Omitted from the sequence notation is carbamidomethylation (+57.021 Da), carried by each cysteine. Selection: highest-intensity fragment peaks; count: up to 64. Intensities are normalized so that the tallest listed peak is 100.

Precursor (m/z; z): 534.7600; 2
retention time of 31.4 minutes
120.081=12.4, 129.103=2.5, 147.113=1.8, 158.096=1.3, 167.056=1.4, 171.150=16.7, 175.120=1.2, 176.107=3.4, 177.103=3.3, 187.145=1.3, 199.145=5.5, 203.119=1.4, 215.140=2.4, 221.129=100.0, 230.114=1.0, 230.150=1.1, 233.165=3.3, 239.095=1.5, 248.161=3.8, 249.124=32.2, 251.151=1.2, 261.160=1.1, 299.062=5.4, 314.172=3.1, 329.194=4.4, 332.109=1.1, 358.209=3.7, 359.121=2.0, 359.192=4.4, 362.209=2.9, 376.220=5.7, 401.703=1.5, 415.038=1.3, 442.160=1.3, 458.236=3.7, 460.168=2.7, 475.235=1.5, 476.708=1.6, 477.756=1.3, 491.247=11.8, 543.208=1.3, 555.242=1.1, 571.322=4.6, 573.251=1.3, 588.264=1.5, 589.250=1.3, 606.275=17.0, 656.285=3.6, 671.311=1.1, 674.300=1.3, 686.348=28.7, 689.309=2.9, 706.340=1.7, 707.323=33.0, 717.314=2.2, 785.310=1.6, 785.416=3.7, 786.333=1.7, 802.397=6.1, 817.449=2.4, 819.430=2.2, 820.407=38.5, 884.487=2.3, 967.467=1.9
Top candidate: TFLTN[Deamidated]DQTK (highly likely, 90%)
Modifications: deamidation on N5 | Elemental formula: C46H73N11O18 | Calculated monoisotopic mass: 1067.5135 Da | Precursor mass error: -7.5 ppm | Share of listed intensity explained: 72% | Precursor neutral mass: 1067.505 Da
Annotated peaks: 147.113 y1, 248.161 y2, 376.220 y3, 491.247 y4, 606.275 y5, 707.323 y6, 820.407 y7, 967.467 y8, 249.124 b2, 362.209 b3, 129.103 y1-H2O, 230.150 y2-H2O, 358.209 y3-H2O, 359.192 y3-NH3, 588.264 y5-H2O, 589.250 y5-NH3, 689.309 y6-H2O, 802.397 y7-H2O, 401.703 y7-H2O 2+, 475.235 y8-H2O 2+, 221.129 a2, 187.145 int(LT-CO), 215.140 int(LT), 230.114 int(QT), 233.165 int(FL-CO), 261.160 int(FL), 332.109 int(TN[Deamidated]D), 359.121 int(N[Deamidated]DQ), 460.168 int(TN[Deamidated]DQ), 120.081 immonium F

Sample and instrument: Sample source (organism): Homo sapiens. Enzyme used for proteolysis: trypsin. MS2 fragmentation method: HCD.